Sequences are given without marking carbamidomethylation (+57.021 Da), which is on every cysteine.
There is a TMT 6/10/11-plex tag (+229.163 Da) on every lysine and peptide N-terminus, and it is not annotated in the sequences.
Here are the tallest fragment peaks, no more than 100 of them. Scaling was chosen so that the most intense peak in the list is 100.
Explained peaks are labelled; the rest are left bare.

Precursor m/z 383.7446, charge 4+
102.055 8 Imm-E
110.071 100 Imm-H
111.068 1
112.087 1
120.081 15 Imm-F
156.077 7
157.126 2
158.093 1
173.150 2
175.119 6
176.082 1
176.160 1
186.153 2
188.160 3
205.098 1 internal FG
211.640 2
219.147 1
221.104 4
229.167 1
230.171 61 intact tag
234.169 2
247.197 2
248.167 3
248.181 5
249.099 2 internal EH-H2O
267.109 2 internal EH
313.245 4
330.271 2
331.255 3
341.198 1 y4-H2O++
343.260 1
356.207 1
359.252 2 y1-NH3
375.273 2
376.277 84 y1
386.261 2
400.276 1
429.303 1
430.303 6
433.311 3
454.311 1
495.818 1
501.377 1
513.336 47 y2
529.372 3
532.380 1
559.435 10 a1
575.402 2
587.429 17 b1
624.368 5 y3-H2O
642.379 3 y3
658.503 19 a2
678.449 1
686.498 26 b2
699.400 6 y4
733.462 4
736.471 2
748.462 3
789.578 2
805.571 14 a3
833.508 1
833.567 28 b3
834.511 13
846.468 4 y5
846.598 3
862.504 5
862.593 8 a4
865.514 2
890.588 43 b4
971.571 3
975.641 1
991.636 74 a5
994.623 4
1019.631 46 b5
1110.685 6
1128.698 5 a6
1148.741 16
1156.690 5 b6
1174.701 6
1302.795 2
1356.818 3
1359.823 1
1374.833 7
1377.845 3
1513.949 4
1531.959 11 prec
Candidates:
1. KVFGEHK, confident
Mods: only the fixed ones | Formula: C63[13C]12H121N14[15N]3O16 | Theoretical neutral mass: 1530.9491 Da | Explained intensity: 79% | Cleavages seen: 6 of 6 | From protein: Methylmalonyl-CoA mutase, mitochondrial (MMUT, P22033) | Location: 571-577

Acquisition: In terms of species, the sample is from Homo sapiens. Sample details: strain: iPSC line with NKX2-1 GFP and SFTPC tdTomato reporters; material: iPSC-derived alveolar epithelial type 2 cells; genotype: doxycycline-inducible KRAS G12D in AAVS1; extract: whole proteome; tmt mix: doxycycline vs vehicle. Protein digestion was performed with trypsin. The measurements were made on Q Exactive HF-X. Processing: isotope clusters collapsed and converted to charge 1; other peaks left as measured.